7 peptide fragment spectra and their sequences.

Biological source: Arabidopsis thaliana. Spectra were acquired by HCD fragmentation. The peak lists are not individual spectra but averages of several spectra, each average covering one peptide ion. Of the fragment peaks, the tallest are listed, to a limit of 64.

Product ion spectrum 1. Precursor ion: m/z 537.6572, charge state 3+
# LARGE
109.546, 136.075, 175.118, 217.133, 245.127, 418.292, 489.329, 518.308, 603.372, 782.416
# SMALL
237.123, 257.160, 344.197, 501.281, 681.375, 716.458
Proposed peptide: [+304.2054]-LANLLTYPFVR
Confidence: high
Modifications: an iTRAQ 8-plex tag on the N-terminus | Theoretical neutral mass: 1609.9499 Da | Intensity explained: 92% | Residues whose order the peaks leave open: P8-V10
Fragment annotation:
175.118	y1
518.308	y4
681.375	y5
782.416	y6
418.292	b1
489.329	b2
603.372	b3
716.458	b4
257.160	y2-NH3
501.281	y4-NH3
217.133	internal PF-CO
245.127	internal PF
344.197	internal PFV
136.075	imm. Y

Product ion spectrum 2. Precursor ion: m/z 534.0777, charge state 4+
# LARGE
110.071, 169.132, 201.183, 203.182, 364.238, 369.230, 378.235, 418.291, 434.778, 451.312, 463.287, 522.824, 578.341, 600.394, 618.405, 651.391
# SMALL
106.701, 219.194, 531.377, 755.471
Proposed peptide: [+304.2054]-LISHLGFTLPVAEK[+304.2054]
Confidence: high
Modifications: an iTRAQ 8-plex tag on the N-terminus and an iTRAQ 8-plex tag on K14 | Theoretical neutral mass: 2132.2819 Da | Intensity explained: 76% | Protein's organism: Arabidopsis thaliana | Residues whose order the peaks leave open: F7-V11, A12-E13
Fragment annotation:
451.312	y1
651.391	y3
418.291	b1
531.377	b2
618.405	b3
755.471	b4
378.235	b4²⁺
434.778	b5²⁺
463.287	b6²⁺
600.394	b3-H2O
369.230	b4-H2O²⁺
578.341	b8-H2O²⁺
110.071	imm. H

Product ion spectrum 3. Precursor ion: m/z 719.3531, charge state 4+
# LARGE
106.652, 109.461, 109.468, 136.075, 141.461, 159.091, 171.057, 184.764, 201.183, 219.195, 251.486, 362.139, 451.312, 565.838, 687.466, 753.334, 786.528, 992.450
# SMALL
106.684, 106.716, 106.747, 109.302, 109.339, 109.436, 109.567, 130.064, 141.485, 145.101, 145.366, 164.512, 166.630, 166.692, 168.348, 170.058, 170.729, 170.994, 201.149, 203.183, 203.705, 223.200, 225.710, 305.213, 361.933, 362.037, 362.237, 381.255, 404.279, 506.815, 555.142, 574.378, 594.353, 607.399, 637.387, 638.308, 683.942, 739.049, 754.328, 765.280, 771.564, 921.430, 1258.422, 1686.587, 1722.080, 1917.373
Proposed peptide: [+304.2054]-SMDDPAAFWSDIASEFYWK[+304.2054]
Confidence: fairly high
Modifications: an iTRAQ 8-plex tag on the N-terminus and an iTRAQ 8-plex tag on K19 | Theoretical neutral mass: 2873.3832 Da | Intensity explained: 27% | Protein's organism: Arabidopsis thaliana | Residues whose order the peaks leave open: S1-D3, P5-A6, F8-Y17
Fragment annotation:
451.312	y1
637.387	y2
638.308	b3
753.334	b4
921.430	b6
992.450	b7
136.075	imm. Y
159.091	imm. W
305.213	tag ion
754.328	b4 isotope

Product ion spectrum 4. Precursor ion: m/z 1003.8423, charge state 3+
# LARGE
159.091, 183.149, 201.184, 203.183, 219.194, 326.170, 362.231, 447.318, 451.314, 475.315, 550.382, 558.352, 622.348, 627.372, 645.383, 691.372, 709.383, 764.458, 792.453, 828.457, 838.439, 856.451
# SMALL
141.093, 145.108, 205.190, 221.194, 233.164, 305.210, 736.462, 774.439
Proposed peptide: [+304.2054]-GLM[+15.9949]SFPLDGNNSTDFIEDWVK[+304.2054]
Confidence: fairly high
Modifications: an iTRAQ 8-plex tag on the N-terminus, oxidation on M3 and an iTRAQ 8-plex tag on K21 | Theoretical neutral mass: 3008.5051 Da | Intensity explained: 66% | Residues whose order the peaks leave open: P6-D18
Fragment annotation:
451.314	y1
550.382	y2
736.462	y3
362.231	b1
475.315	b2
622.348	b3
709.383	b4
856.451	b5
558.352	b3-CH4SO
645.383	b4-CH4SO
691.372	b4-H2O
792.453	b5-CH4SO
838.439	b5-H2O
447.318	a2
828.457	a5
326.170	internal PLD
159.091	imm. W
305.210	tag ion

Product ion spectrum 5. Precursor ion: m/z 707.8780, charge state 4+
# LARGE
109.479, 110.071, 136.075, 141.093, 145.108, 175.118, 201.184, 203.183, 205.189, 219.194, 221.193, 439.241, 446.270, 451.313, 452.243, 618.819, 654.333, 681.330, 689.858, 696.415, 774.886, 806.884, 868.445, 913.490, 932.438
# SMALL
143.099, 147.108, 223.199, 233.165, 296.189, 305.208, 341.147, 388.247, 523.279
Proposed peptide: [+304.2054]-M[+15.9949]AFFDPSRPQDFLFISGTK[+304.2054]
Confidence: fairly high
Modifications: an iTRAQ 8-plex tag on the N-terminus, oxidation on M1 and an iTRAQ 8-plex tag on K19 | Theoretical neutral mass: 2827.4828 Da | Intensity explained: 32% | Protein's organism: Arabidopsis thaliana | Residues whose order the peaks leave open: F3-D5, P6-D11, F12-I15, S16-T18
Fragment annotation:
451.313	y1
696.415	y4
452.243	b1
523.279	b2
932.438	b5
806.884	b11²⁺
296.189	y3-H2O²⁺
868.445	b5-CH4SO
341.147	internal PQD
681.330	internal PSRPQD
305.208	tag ion

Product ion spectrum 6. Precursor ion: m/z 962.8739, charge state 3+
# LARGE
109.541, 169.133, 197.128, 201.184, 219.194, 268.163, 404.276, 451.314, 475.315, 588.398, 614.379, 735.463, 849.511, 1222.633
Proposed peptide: [+304.2054]-VALFNSDGNPVAILSDIEIYK[+304.2054]
Confidence: fairly high
Modifications: an iTRAQ 8-plex tag on the N-terminus and an iTRAQ 8-plex tag on K21 | Theoretical neutral mass: 2885.6000 Da | Intensity explained: 82% | Protein's organism: Arabidopsis thaliana | Residues whose order the peaks leave open: S6-N9, P10-I19
Fragment annotation:
451.314	y1
614.379	y2
404.276	b1
475.315	b2
588.398	b3
735.463	b4
849.511	b5
1222.633	b9
169.133	internal PV-CO
197.128	internal PV
268.163	internal PVA

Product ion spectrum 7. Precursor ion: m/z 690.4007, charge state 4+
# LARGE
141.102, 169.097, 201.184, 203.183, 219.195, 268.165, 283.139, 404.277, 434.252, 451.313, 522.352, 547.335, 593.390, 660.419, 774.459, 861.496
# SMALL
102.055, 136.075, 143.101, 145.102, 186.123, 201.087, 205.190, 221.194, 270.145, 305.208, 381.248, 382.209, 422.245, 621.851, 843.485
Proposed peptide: [+304.2054]-ELINSPANVLTPAVLAEEAAK[+304.2054]
Confidence: fairly high
Modifications: an iTRAQ 8-plex tag on the N-terminus and an iTRAQ 8-plex tag on K21 | Theoretical neutral mass: 2757.5738 Da | Intensity explained: 72% | Protein's organism: Arabidopsis thaliana | Residues whose order the peaks leave open: P6-E18
Fragment annotation:
451.313	y1
522.352	y2
593.390	y3
434.252	b1
547.335	b2
660.419	b3
774.459	b4
861.496	b5
843.485	b5-H2O
141.102	internal PA-CO
169.097	internal PA
201.087	internal AE
268.165	internal PAV
270.145	internal TPA
283.139	internal PAN
381.248	internal PAVL
382.209	internal PANV
102.055	imm. E
305.208	tag ion